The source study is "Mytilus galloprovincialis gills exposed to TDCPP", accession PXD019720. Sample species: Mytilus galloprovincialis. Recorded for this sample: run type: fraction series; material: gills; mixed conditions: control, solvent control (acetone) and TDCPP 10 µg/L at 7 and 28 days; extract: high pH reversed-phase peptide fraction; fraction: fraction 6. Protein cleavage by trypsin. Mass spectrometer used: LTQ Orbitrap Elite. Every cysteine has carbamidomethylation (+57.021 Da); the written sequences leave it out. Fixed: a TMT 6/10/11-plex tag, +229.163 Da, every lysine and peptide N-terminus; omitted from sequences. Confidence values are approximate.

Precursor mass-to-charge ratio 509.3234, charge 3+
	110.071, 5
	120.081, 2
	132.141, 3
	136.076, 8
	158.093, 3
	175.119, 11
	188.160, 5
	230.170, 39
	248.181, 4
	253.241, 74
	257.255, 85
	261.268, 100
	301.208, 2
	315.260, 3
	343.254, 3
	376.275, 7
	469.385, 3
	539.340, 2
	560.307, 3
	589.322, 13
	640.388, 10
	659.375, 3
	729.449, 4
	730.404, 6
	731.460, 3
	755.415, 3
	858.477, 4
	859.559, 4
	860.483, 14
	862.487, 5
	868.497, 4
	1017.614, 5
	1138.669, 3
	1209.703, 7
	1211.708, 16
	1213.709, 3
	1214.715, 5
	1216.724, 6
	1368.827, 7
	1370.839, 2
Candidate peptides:
#1 AKLDTYK (0.90)
Precursor error: -0.0 ppm
Bonds covered: 6 of 6
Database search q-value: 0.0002
Neutral mass: 1524.948 Da
Assignments: 376.28 y1+ | 539.34 y2+ | 640.39 y3+ | 755.42 y4+ | 868.50 y5+ | 301.21 b1+ | 136.08 Y immonium | 230.17 tag ion